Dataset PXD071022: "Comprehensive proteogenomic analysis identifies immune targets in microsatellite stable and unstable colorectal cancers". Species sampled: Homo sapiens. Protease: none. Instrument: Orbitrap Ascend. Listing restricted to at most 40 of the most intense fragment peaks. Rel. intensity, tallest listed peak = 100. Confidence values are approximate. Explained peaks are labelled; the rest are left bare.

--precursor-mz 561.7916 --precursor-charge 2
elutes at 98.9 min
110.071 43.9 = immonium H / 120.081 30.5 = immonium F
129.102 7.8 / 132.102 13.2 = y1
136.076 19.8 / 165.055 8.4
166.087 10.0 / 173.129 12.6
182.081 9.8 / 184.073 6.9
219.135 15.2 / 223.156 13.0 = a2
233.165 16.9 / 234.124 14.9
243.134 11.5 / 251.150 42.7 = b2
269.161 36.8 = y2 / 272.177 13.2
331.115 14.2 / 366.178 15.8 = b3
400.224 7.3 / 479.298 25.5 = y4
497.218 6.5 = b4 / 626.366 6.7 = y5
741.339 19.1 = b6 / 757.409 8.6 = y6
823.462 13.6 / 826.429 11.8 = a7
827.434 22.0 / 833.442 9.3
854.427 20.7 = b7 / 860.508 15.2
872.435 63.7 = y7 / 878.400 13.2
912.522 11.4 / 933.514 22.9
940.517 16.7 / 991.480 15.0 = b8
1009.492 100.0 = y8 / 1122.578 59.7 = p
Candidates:
#1 IHDMFPLHL (firm, 99%)
Intensity explained: 65%
Bonds covered: 8 of 8